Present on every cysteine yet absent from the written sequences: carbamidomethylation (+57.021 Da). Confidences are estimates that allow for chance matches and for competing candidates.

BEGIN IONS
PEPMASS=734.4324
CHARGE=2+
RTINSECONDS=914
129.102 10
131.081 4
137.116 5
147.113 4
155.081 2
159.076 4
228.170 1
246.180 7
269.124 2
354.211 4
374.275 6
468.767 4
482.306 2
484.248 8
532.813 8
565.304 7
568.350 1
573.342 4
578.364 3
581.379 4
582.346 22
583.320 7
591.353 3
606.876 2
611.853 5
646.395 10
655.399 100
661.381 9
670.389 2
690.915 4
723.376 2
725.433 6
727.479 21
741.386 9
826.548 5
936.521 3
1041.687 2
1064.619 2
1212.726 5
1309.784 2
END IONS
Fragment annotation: 147.113 = y1+ +K; 246.180 = y2+ +V; 374.275 = y3+ +K; 727.479 = y6+ +PQK; 826.548 = y7+ +V; 1041.687 = y9+ +SK; 578.364 = y11++ +GG; 1212.726 = y12+ +G; 606.876 = y12++; 1309.784 = y13+ +P; 655.399 = y13++; 690.915 = y14++ +A; 159.076 = b2+ +SA; 741.386 = b9+; 611.853 = b13++; 661.381 = b14++ +V; 129.102 = y1-H2O+; 228.170 = y2-H2O+; 646.395 = y13-H2O++; 723.376 = b9-H2O+; 131.081 = a2+; 725.433 = prec-H2O++; 155.081 = int. PG; 269.124 = int. PGGG; 354.211 = int. PQK; 482.306 = int. PQKK; 484.248 = int. PGGGSK; 581.379 = int. PQKKV
Putative IDs:
1. SAPGGGSKVPQKKVK | high
PTMs: none | Monoisotopic mass: 1466.8569 Da | Bonds covered: 10 of 14 | Protein: Nucleophosmin (NPM1, P06748) | Position in protein: 143-157 | Measured neutral mass: 1466.850 Da

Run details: Species of origin: Homo sapiens. Recorded for this sample: material: cell lysate; method: SILAC, Q Exactive; silac pair: MCF-10A vs MCF-7. The digest was prepared with trypsin. Fragmentation used: HCD.